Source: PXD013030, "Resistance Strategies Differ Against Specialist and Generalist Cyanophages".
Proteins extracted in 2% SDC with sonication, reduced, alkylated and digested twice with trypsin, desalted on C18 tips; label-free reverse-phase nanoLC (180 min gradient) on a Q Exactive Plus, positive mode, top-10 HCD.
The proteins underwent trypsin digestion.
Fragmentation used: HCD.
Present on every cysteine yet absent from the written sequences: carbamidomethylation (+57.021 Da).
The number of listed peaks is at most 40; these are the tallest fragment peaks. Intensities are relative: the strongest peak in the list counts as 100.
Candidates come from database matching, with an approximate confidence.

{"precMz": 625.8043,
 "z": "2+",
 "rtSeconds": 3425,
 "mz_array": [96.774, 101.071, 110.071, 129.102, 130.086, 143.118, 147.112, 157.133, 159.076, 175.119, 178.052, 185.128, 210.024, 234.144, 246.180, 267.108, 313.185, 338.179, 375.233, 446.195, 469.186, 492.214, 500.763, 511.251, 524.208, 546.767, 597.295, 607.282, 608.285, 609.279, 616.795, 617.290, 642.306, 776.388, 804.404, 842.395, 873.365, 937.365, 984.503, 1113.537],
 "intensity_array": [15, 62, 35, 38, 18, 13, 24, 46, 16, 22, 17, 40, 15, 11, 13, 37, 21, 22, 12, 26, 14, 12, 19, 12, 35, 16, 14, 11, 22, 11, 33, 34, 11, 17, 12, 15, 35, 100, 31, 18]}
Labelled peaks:
- 101.071: imm(Q)
- 110.071: imm(H)
- 175.119: y1
- 267.108: b2
- 616.795: precursor-H2O++
- 617.290: precursor-NH3++
- 642.306: y6
- 984.503: y9
- 1113.537: y10
Best match: HEQTLAMAHGR
Confidence in the match: 0.90
Modifications: none; Molecular formula: C51H83N19O16S; Calculated mass: 1249.5986 Da; Intensity explained: 29%; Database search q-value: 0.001; Residues whose order the peaks leave open: Q3-L5, A6-G10